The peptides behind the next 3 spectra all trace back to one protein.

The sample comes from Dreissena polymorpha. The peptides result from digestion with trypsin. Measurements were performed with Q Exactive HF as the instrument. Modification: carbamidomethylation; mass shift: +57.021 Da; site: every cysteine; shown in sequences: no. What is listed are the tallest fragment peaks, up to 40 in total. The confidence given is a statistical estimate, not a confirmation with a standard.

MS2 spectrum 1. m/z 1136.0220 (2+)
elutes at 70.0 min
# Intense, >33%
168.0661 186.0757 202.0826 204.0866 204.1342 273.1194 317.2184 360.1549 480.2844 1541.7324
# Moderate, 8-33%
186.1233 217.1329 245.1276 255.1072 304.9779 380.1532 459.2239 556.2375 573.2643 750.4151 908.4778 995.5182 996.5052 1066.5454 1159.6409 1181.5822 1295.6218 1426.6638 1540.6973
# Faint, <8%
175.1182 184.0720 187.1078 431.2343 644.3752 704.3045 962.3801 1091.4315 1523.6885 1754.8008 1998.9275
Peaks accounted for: 360.1549 is int PFD; 204.1342 is y2; 480.2844 is y4; 202.0826 is b2; 317.2184 is y3; 273.1194 is b3; 1295.6218 is y13; 995.5182 is y10; 908.4778 is y9; 1066.5454 is y11; 1540.6973 is y15; 459.2239 is int PFDV; 1426.6638 is y14; 245.1276 is a3; 573.2643 is int PFDVN; 1181.5822 is y12; 255.1072 is b3-H2O; 750.4151 is y7; 186.1233 is y2-H2O; 1754.8008 is y17; 1998.9275 is y19; 704.3045 is int PFDVNM; 1523.6885 is y15-NH3; 184.0720 is b2-H2O; 187.1078 is y2-NH3
Suggested sequence: NSAPFDVNMNDASGTGNVYIGK
Confidence: almost certain, 99%

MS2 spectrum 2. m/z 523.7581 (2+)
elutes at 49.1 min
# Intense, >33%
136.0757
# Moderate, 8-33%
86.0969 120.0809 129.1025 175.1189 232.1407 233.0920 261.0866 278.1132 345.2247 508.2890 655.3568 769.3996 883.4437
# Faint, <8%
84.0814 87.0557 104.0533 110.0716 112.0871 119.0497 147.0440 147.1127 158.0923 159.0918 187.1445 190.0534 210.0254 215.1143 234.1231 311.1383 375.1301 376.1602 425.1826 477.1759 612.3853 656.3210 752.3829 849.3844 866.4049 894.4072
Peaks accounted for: 136.0757 is imm Y; 86.0969 is imm L/I; 769.3996 is y6; 508.2890 is y4; 345.2247 is y3; 120.0809 is imm F; 232.1407 is y2; 175.1189 is y1; 278.1132 is b2; 655.3568 is y5; 261.0866 is b2-NH3; 883.4437 is y7; 215.1143 is y2-NH3; 158.0923 is y1-NH3; 375.1301 is b3-NH3; 87.0557 is imm N; 425.1826 is int NFY; 311.1383 is int FY; 112.0871 is imm R-NH3; 376.1602 is int NNF
Suggested sequence: YNNFYIGR
Confidence: almost certain, 99%

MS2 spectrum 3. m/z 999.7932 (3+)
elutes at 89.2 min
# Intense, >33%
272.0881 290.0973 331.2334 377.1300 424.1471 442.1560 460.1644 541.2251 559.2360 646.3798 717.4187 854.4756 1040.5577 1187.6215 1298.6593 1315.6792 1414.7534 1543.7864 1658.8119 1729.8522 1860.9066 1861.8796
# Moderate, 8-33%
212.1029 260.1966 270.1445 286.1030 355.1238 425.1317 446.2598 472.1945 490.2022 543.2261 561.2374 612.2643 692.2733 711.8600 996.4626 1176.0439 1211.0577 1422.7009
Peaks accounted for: 854.4756 is y8; 1187.6215 is y10; 272.0881 is b3-H2O; 1729.8522 is y15; 1315.6792 is y11; 1040.5577 is y9; 290.0973 is b3; 1658.8119 is y14; 460.1644 is b5-H2O; 717.4187 is y7; 646.3798 is y6; 331.2334 is y3; 1860.9066 is y16; 1298.6593 is y11-NH3; 1543.7864 is y13; 1414.7534 is y12; 559.2360 is b6-H2O; 377.1300 is b4; 1211.0577 is y22++; 260.1966 is y2; 446.2598 is y4; 996.4626 is y17++
Suggested sequence: SSDSTVAGTAEMMADEVQFWHASLDALK
Confidence: almost certain, 99%

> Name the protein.
Uncharacterized protein (DPMN_186670, A0A9D4DQ24).

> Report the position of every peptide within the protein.
YNNFYIGR (408-415), NSAPFDVNMNDASGTGNVYIGK (1030-1051), SSDSTVAGTAEMMADEVQFWHASLDALK (1052-1079).

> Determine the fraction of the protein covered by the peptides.
Of 1428 residues, they cover 58 (4%).